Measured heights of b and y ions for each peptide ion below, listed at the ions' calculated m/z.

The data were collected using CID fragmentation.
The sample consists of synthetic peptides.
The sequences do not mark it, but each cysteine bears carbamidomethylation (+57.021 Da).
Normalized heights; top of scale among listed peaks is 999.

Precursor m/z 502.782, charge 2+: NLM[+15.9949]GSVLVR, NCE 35
    (175.12, 89) = y1
    (228.13, 269) = b2
    (274.19, 110) = y2
    (287.19, 1) = y5^2
    (375.17, 201) = b3
    (387.27, 182) = y3
    (389.22, 179) = y7^2
    (432.19, 33) = b4
    (445.76, 279) = y8^2
    (486.34, 146) = y4
    (519.22, 42) = b5
    (573.37, 96) = y5
    (618.29, 39) = b6
    (630.39, 734) = y6
    (731.38, 43) = b7
    (777.43, 999) = y7
    (830.44, 90) = b8
    (890.51, 1) = y8

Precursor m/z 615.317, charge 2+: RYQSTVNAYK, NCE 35
    (310.18, 340) = y2
    (320.17, 36) = b2
    (368.19, 18) = b6^2
    (381.21, 189) = y3
    (425.21, 62) = b7^2
    (448.23, 71) = b3
    (460.73, 340) = b8^2
    (495.26, 121) = y4
    (535.26, 42) = b4
    (542.26, 54) = b9^2
    (594.32, 117) = y5
    (636.31, 154) = b5
    (695.37, 24) = y6
    (735.38, 306) = b6
    (782.40, 45) = y7
    (849.42, 348) = b7
    (910.46, 23) = y8
    (920.46, 999) = b8
    (1073.53, 77) = y9
    (1083.52, 836) = b9

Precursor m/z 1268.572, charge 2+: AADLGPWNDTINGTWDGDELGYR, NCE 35
    (395.20, 107) = y3
    (428.21, 9) = b5
    (508.29, 141) = y4
    (525.27, 6) = b6
    (637.33, 305) = y5
    (691.80, 2) = y12^2
    (711.35, 46) = b7
    (748.34, 15) = y13^2
    (752.36, 63) = y6
    (809.38, 573) = y7
    (825.39, 82) = b8
    (856.38, 17) = y15^2
    (913.40, 10) = y16^2
    (924.41, 436) = y8
    (940.42, 147) = b9
    (1006.44, 75) = y17^2
    (1041.46, 60) = b10
    (1054.97, 664) = y18^2
    (1083.48, 782) = y19^2
    (1110.49, 590) = y9
    (1140.02, 459) = y20^2
    (1154.55, 556) = b11
    (1197.54, 151) = y21^2
    (1211.53, 200) = y10
    (1268.55, 4) = y11
    (1268.59, 4) = b12
    (1325.61, 30) = b13
    (1382.60, 999) = y12
    (1426.66, 87) = b14
    (1495.68, 217) = y13
    (1596.73, 325) = y14
    (1612.74, 90) = b15
    (1711.76, 247) = y15
    (1727.77, 151) = b16
    (1784.79, 17) = b17
    (1825.80, 213) = y16
    (1899.81, 41) = b18

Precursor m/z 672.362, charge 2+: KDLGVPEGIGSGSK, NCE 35
    (234.14, 3) = y2
    (244.13, 75) = b2
    (291.17, 8) = y3
    (303.17, 11) = y7^2
    (357.21, 45) = b3
    (370.20, 5) = b7^2
    (378.20, 9) = y4
    (414.23, 17) = b4
    (416.21, 8) = y9^2
    (435.22, 50) = y5
    (455.26, 4) = b9^2
    (465.75, 1) = y10^2
    (494.26, 5) = y11^2
    (513.30, 334) = b5
    (527.28, 4) = b11^2
    (548.30, 11) = y6
    (550.80, 4) = y12^2
    (555.79, 12) = b12^2
    (599.31, 8) = b13^2
    (605.33, 65) = y7
    (608.31, 12) = y13^2
    (610.36, 9) = b6
    (734.37, 14) = y8
    (739.40, 34) = b7
    (796.42, 10) = b8
    (831.42, 999) = y9
    (909.50, 39) = b9
    (930.49, 38) = y10
    (966.53, 8) = b10
    (987.51, 99) = y11
    (1053.56, 8) = b11
    (1100.59, 91) = y12
    (1110.58, 14) = b12
    (1197.61, 20) = b13
    (1215.62, 115) = y13

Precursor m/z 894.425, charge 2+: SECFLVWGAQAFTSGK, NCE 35
    (291.17, 27) = y3
    (377.11, 24) = b3
    (392.21, 79) = y4
    (405.21, 4) = y8^2
    (433.72, 18) = y9^2
    (524.18, 20) = b4
    (539.28, 85) = y5
    (576.30, 5) = y11^2
    (610.32, 133) = y6
    (637.27, 111) = b5
    (706.37, 52) = y13^2
    (736.33, 289) = b6
    (738.38, 150) = y7
    (786.39, 84) = y14^2
    (809.42, 144) = y8
    (866.44, 713) = y9
    (922.41, 219) = b7
    (979.43, 73) = b8
    (1050.47, 93) = b9
    (1052.52, 999) = y10
    (1151.58, 300) = y11
    (1178.53, 78) = b10
    (1249.57, 82) = b11
    (1264.67, 75) = y12
    (1396.64, 102) = b12
    (1411.74, 32) = y13
    (1497.68, 54) = b13
    (1571.77, 3) = y14
    (1584.72, 18) = b14
    (1641.74, 9) = b15

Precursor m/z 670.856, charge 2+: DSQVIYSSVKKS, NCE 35
    (203.07, 13) = b2
    (234.14, 81) = y2
    (318.19, 1) = y6^2
    (331.12, 272) = b3
    (362.24, 94) = y3
    (399.72, 14) = y7^2
    (430.19, 479) = b4
    (456.26, 11) = y8^2
    (461.31, 41) = y4
    (543.28, 209) = b5
    (548.34, 143) = y5
    (554.29, 5) = b10^2
    (569.83, 87) = y10^2
    (613.34, 497) = y11^2
    (618.34, 46) = b11^2
    (635.37, 334) = y6
    (706.34, 102) = b6
    (793.37, 68) = b7
    (798.44, 999) = y7
    (880.40, 21) = b8
    (911.52, 966) = y8
    (979.47, 50) = b9
    (1010.59, 371) = y9
    (1107.57, 12) = b10
    (1138.65, 24) = y10
    (1225.68, 1) = y11
    (1235.66, 9) = b11

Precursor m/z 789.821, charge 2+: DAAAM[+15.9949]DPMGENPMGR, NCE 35
    (232.14, 65) = y2
    (258.11, 107) = b3
    (329.15, 103) = b4
    (363.18, 41) = y3
    (446.19, 34) = y8^2
    (460.23, 747) = y4
    (476.18, 204) = b5
    (552.23, 17) = y10^2
    (574.28, 668) = y5
    (591.21, 384) = b6
    (625.75, 211) = y11^2
    (661.27, 522) = y12^2
    (688.26, 90) = b7
    (696.79, 716) = y13^2
    (703.32, 117) = y6
    (732.31, 123) = y14^2
    (760.34, 485) = y7
    (819.30, 229) = b8
    (876.32, 68) = b9
    (891.38, 68) = y8
    (988.43, 999) = y9
    (1005.37, 387) = b10
    (1103.46, 583) = y10
    (1119.41, 429) = b11
    (1216.46, 38) = b12
    (1250.50, 230) = y11
    (1321.53, 67) = y12
    (1347.50, 123) = b13
    (1392.57, 4) = y13
    (1404.52, 58) = b14

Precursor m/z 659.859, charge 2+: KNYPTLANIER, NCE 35
    (243.15, 31) = b2
    (304.16, 13) = y2
    (358.21, 3) = y6^2
    (359.20, 2) = b6^2
    (406.21, 94) = b3
    (417.25, 13) = y3
    (457.26, 104) = y8^2
    (503.26, 5) = b4
    (508.28, 5) = b9^2
    (531.29, 54) = y4
    (538.79, 72) = y9^2
    (595.81, 11) = y10^2
    (602.33, 124) = y5
    (604.31, 9) = b5
    (715.41, 61) = y6
    (717.39, 24) = b6
    (788.43, 22) = b7
    (816.46, 79) = y7
    (902.47, 11) = b8
    (913.51, 999) = y8
    (1015.56, 11) = b9
    (1076.57, 323) = y9
    (1144.60, 42) = b10
    (1190.62, 380) = y10

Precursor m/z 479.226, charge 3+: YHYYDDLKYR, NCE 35
    (175.12, 9) = y1
    (233.64, 24) = y3^2
    (290.18, 626) = y4^2
    (301.13, 282) = b2
    (314.13, 1) = b4^2
    (338.18, 176) = y2
    (347.70, 151) = y5^2
    (371.65, 1) = b5^2
    (405.21, 19) = y6^2
    (429.16, 6) = b6^2
    (464.19, 40) = b3
    (466.28, 109) = y3
    (485.70, 1) = b7^2
    (486.74, 53) = y7^2
    (549.75, 2) = b8^2
    (568.27, 999) = y8^2
    (579.36, 24) = y4
    (627.26, 11) = b4
    (631.28, 3) = b9^2
    (636.80, 49) = y9^2
    (694.39, 33) = y5
    (742.28, 54) = b5
    (809.42, 33) = y6
    (857.31, 231) = b6
    (970.39, 14) = b7
    (972.48, 7) = y7
    (1098.49, 1) = b8
    (1135.54, 1) = y8

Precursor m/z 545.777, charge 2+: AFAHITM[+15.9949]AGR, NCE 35
    (175.12, 13) = y1
    (219.11, 100) = b2
    (232.14, 30) = y2
    (276.13, 1) = y5^2
    (290.15, 34) = b3
    (303.18, 72) = y3
    (321.17, 2) = b6^2
    (332.68, 2) = y6^2
    (394.69, 3) = b7^2
    (401.21, 999) = y7^2
    (427.21, 442) = b4
    (430.21, 4) = b8^2
    (436.72, 847) = y8^2
    (450.21, 113) = y4
    (458.72, 3) = b9^2
    (510.26, 197) = y9^2
    (540.29, 241) = b5
    (551.26, 488) = y5
    (641.34, 88) = b6
    (664.34, 889) = y6
    (788.38, 53) = b7
    (801.40, 292) = y7
    (859.41, 40) = b8
    (872.44, 168) = y8
    (916.43, 31) = b9
    (1019.51, 1) = y9

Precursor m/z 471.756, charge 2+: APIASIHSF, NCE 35
    (166.09, 153) = y1
    (169.10, 161) = b2
    (252.13, 1) = y4^2
    (253.12, 121) = y2
    (282.18, 192) = b3
    (331.17, 4) = y6^2
    (345.70, 40) = b7^2
    (353.22, 205) = b4
    (387.71, 159) = y7^2
    (389.22, 714) = b8^2
    (390.18, 61) = y3
    (436.24, 999) = y8^2
    (440.25, 80) = b5
    (503.26, 64) = y4
    (553.33, 20) = b6
    (590.29, 402) = y5
    (661.33, 639) = y6
    (690.39, 107) = b7
    (774.41, 388) = y7
    (777.43, 259) = b8
    (871.47, 12) = y8

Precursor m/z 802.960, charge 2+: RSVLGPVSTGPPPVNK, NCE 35
    (244.14, 49) = b2
    (261.16, 96) = y2
    (343.21, 125) = b3
    (360.22, 27) = y3
    (405.23, 54) = y8^2
    (449.26, 16) = b9^2
    (456.29, 264) = b4
    (457.28, 129) = y4
    (498.28, 42) = y10^2
    (513.31, 174) = b5
    (526.30, 79) = b11^2
    (554.33, 250) = y5
    (574.82, 185) = b12^2
    (575.32, 33) = y12^2
    (610.37, 49) = b6
    (623.35, 87) = b13^2
    (651.38, 495) = y6
    (681.39, 192) = y14^2
    (708.40, 331) = y7
    (709.44, 637) = b7
    (729.91, 143) = b15^2
    (796.47, 179) = b8
    (809.45, 40) = y8
    (896.48, 283) = y9
    (897.52, 409) = b9
    (954.54, 999) = b10
    (995.55, 41) = y10
    (1051.59, 444) = b11
    (1092.60, 140) = y11
    (1148.64, 109) = b12
    (1149.63, 230) = y12
    (1245.69, 23) = b13
    (1262.71, 135) = y13
    (1344.76, 583) = b14
    (1361.78, 51) = y14
    (1448.81, 52) = y15
    (1458.81, 154) = b15